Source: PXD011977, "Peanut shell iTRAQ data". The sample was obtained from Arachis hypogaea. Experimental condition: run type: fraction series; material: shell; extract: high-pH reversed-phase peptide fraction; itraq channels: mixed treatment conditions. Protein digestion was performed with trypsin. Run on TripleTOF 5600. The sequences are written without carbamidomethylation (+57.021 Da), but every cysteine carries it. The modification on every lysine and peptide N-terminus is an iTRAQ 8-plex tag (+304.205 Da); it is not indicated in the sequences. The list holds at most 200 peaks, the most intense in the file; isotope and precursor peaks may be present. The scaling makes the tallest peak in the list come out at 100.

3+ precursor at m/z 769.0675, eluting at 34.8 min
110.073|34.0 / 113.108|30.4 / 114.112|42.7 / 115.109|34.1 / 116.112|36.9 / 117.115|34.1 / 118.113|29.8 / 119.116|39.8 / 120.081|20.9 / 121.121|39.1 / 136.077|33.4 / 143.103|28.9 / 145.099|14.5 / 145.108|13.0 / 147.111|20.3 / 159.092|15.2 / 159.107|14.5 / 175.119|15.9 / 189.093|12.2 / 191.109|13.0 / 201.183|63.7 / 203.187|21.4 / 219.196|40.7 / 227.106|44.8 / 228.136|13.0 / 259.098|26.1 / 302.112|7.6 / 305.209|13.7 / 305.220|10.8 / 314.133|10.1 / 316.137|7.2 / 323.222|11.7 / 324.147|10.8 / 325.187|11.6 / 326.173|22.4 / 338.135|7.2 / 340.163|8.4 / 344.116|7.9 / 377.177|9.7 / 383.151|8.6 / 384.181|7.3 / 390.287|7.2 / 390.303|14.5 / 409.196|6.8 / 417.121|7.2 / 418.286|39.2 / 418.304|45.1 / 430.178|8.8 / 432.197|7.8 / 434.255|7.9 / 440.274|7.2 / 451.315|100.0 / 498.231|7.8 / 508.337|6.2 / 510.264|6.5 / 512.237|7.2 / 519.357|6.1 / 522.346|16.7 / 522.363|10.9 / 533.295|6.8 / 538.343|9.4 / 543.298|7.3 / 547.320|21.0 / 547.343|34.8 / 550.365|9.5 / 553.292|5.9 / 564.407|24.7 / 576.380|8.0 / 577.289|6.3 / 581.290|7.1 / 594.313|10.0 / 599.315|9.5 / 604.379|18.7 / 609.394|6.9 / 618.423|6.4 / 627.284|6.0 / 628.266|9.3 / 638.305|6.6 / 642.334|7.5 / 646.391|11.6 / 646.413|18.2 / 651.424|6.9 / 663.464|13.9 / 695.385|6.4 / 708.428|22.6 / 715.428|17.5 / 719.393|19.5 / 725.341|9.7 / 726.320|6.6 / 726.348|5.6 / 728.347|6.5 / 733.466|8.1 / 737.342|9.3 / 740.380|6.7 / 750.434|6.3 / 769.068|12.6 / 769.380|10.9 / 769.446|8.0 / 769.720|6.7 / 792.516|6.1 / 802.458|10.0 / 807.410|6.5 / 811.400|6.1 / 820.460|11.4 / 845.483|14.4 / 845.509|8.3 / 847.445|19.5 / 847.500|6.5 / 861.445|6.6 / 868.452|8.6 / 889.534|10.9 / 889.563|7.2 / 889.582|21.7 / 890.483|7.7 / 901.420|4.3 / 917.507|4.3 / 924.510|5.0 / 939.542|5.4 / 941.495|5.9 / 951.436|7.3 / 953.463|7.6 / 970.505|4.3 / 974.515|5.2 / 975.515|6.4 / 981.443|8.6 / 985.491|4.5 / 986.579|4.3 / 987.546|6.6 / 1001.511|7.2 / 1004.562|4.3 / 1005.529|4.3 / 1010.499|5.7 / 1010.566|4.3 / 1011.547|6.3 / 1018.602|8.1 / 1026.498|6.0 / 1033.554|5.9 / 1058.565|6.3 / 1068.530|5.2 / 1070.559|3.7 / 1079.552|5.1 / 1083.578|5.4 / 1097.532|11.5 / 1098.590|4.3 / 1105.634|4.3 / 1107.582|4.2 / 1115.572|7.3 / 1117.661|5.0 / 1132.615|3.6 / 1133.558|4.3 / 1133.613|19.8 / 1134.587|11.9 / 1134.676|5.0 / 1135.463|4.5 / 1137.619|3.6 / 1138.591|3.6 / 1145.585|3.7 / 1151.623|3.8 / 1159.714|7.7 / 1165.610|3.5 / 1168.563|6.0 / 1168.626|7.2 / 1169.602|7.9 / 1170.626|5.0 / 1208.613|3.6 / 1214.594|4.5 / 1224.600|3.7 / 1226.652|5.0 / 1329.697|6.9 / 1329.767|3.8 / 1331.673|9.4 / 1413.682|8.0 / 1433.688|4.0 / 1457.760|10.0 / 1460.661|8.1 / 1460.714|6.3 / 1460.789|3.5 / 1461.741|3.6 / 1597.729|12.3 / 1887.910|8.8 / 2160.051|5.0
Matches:
1) LWDQYSAYEHWAK	confident, 99%
PTMs: only the fixed ones; Chemical formula: C95[13C]14H153N25[15N]2O28; Explained intensity: 33%; Backbone bonds with an ion: 12 of 12; Observed mass: 2304.181 Da; Residues whose order the peaks leave open: none
Assignments:
- 451.315: y1 +K
- 522.363: y2 +A
- 708.428: y3 +W
- 845.483: y4 +H
- 974.515: y5 +E
- 1208.613: y7 +AY
- 1887.910: y12
- 418.304: b1 +L
- 604.379: b2 +W
- 719.393: b3 +D
- 847.445: b4 +Q
- 1010.499: b5 +Y
- 1097.532: b6 +S
- 1168.563: b7 +A
- 1331.673: b8 +Y
- 1460.714: b9 +E
- 1597.729: b10 +H
- 1079.552: b6-18
- 390.303: a1
- 576.380: a2
- 110.073: imm. H
- 136.077: imm. Y
- 159.092: imm. W
- 305.209: whole tag
- 113.108: reporter ion
- 114.112: reporter ion
- 115.109: reporter ion
- 116.112: reporter ion
- 117.115: reporter ion
- 118.113: reporter ion
- 119.116: reporter ion
- 121.121: reporter ion